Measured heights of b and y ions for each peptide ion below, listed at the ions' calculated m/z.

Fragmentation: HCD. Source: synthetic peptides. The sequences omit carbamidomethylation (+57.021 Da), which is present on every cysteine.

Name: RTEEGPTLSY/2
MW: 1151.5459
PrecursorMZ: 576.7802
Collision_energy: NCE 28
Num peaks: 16
182.081 51 y1
269.113 87 y2
335.661 2 b6 2+
382.197 5 y3
386.185 10 b7 2+
387.199 3 b3
442.727 5 b8 2+
486.243 24 b9 2+
516.241 9 b4
573.263 12 b5
580.298 2 y5
637.319 2 y6
670.315 1 b6
771.363 59 b7
884.447 100 b8
971.479 44 b9

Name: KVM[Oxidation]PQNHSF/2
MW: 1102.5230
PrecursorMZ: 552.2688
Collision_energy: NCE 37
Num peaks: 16
166.086 40 y1
228.171 18 b2
253.118 31 y2
365.169 3 y6 2+
375.206 35 b3
390.177 32 y3
426.213 24 b7 2+
469.729 16 b8 2+
504.220 23 y4
600.317 10 b5
632.279 5 y5
714.360 66 b6
729.331 100 y6
851.419 6 b7
876.367 21 y7
975.435 8 y8

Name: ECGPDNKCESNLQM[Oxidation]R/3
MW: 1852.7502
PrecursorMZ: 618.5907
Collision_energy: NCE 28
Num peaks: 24
175.119 5 y1
282.152 5 y4 2+
290.081 21 b2
322.154 10 y2
339.174 2 y5 2+
347.102 3 b3
382.690 3 y6 2+
401.163 3 b7 2+
450.213 34 y3
527.226 3 y8 2+
545.700 2 b9 2+
563.297 21 y4
591.274 9 y9 2+
648.295 20 y10 2+
677.340 20 y5
702.780 1 b12 2+
705.809 10 y11 2+
754.335 31 y12 2+
764.372 26 y6
782.846 100 y13 2+
801.320 4 b7
862.861 4 y14 2+
893.415 11 y7
1053.445 9 y8

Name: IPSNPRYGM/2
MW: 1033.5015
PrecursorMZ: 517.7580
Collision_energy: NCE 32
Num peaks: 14
150.058 6 y1
207.080 3 y2
211.144 7 b2
298.176 1 b3
312.152 2 y5 2+
369.174 1 y6 2+
370.143 1 y3
412.219 3 b4
461.216 100 y8 2+
526.244 2 y4
623.297 50 y5
737.340 38 y6
824.372 91 y7
921.425 59 y8

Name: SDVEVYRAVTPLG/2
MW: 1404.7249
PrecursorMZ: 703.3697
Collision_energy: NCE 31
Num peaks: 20
189.123 12 y2
203.066 13 b2
286.176 100 y3
302.135 19 b3
387.224 30 y4
425.209 3 b7 2+
431.177 17 b4
460.727 3 b8 2+
530.246 6 b5
560.785 3 b10 2+
609.312 3 b11 2+
713.430 9 y7
849.410 8 b7
876.494 24 y8
920.447 12 b8
975.562 19 y9
1019.516 32 b9
1104.605 21 y10
1120.563 69 b10
1203.673 3 y11

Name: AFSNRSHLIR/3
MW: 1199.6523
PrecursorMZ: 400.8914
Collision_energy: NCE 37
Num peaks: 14
175.119 100 y1
219.113 4 b2
269.677 5 y4 2+
288.203 15 y2
313.193 2 y5 2+
332.164 3 b6 2+
391.243 3 y6 2+
401.287 23 y3
448.265 9 y7 2+
491.781 73 y8 2+
538.346 15 y4
565.315 18 y9 2+
625.378 20 y5
663.321 2 b6

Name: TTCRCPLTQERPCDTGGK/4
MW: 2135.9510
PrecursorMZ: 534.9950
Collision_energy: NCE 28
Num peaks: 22
147.113 6 y1
203.103 14 b2
204.134 3 y2
340.136 6 b5 2+
362.203 9 y4
388.663 8 b6 2+
416.859 4 y11 3+
445.205 6 b7 2+
477.230 2 y5
486.905 5 y13 3+
495.728 3 b8 2+
510.232 8 y9 2+
519.234 2 b4
574.262 22 y10 2+
592.282 6 y15 3+
624.786 89 y11 2+
645.626 100 y16 3+
679.308 44 y17 3+
681.328 11 y12 2+
729.854 10 y13 2+
888.385 2 b14 2+
889.402 3 b7

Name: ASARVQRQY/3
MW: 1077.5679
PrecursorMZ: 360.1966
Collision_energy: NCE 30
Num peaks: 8
159.076 5 b2
182.081 2 y1
425.238 3 y6 2+
460.757 37 y7 2+
466.241 3 y3
504.273 100 y8 2+
594.299 4 y4
693.368 6 y5